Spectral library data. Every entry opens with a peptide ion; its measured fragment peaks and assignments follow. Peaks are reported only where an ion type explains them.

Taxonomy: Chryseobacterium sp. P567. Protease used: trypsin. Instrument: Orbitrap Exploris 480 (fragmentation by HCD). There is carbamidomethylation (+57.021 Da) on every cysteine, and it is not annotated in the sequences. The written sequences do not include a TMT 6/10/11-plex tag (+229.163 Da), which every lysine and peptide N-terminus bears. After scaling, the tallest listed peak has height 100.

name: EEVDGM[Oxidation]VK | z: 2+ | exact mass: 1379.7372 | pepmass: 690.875
230.170  9% (intact tag),
331.218  2% (a(1)),
359.213  3% (b(1)),
376.276  5% (y(1)),
460.260  1% (a(2)),
475.344  2% (y(2)),
488.255  5% (b(2)),
559.329  1% (a(3)),
587.324  2% (b(3)),
615.403  8% (y(4)-CH4SO),
658.877  100% (precursor-CH4SO^2),
674.356  1% (a(4)),
679.401  2% (y(4)),
681.872  2% (precursor-H2O^2),
702.350  11% (b(4)),
730.433  2% (y(5)-CH4SO),
759.372  2% (b(5)),
829.497  2% (y(6)-CH4SO),
842.408  2% (b(6)-CH4SO),
941.478  2% (b(7)-CH4SO),
958.541  2% (y(7)-CH4SO)
//
How sure: confident